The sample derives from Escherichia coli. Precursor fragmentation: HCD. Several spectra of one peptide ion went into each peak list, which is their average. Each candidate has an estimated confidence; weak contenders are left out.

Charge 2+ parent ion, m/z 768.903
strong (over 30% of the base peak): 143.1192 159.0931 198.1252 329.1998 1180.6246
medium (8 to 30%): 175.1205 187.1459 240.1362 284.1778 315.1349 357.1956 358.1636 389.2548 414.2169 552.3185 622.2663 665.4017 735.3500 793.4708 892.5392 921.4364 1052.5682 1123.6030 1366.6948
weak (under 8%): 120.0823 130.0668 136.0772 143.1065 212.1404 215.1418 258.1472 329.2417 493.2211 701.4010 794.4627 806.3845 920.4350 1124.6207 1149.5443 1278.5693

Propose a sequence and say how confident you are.
(cam)-LWGAC(cam)VQLYTLR (prob. 99%)

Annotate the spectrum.
175.1205 y1+
389.2548 y3+
552.3185 y4+
665.4017 y5+
793.4708 y6+
892.5392 y7+
1052.5682 y8+
1123.6030 y9+
1180.6246 y10+
1366.6948 y11+
357.1956 b2+
414.2169 b3+
143.1192 a1+
329.1998 a2+
187.1459 internal TL-CO
215.1418 internal TL
136.0772 Y immonium
159.0931 W immonium
794.4627 y6+ M+1
1124.6207 y9+ M+1

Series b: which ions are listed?
b2 and b3.